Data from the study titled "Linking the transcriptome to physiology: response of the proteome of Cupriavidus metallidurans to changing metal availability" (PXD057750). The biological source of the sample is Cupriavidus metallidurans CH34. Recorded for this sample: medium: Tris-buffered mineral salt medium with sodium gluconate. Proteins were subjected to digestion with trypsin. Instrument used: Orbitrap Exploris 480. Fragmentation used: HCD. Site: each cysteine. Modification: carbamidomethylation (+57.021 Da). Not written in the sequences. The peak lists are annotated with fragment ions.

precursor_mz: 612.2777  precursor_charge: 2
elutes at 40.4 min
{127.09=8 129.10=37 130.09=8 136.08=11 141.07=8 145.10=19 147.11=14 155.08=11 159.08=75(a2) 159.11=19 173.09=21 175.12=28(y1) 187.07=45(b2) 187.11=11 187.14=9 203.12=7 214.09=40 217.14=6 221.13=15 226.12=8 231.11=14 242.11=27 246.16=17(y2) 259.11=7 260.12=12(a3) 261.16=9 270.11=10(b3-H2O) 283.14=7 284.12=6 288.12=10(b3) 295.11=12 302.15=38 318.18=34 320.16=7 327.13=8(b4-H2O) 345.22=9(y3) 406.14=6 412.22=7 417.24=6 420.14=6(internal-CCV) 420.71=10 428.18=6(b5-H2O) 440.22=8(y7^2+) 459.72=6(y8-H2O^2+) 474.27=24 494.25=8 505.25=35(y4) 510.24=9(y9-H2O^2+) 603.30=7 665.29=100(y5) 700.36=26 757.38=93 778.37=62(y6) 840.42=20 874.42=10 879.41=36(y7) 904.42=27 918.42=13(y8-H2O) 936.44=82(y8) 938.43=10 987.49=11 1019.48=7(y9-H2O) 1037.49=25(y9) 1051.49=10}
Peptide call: DATGTLCCVAR
ID confidence: 99%
Could also be: none
Modifications: only the fixed ones | Molecular formula: C47H82N16O18S2 | Calculated monoisotopic mass: 1222.5434 Da | Explained intensity: 47% | Bonds covered: 9 of 10 | Measured neutral mass: 1222.541 Da
Probably mixed in: ATFM(+15.99)GPEGVGNK (2+, m/z 612.29): 147.11 y1; 173.09 b2; 261.16 y2; 318.18 y3; 320.16 b3; 417.24 y4; 474.27 y5; 700.36 y7; 757.38 y8; 904.42 y9; 1051.49 y10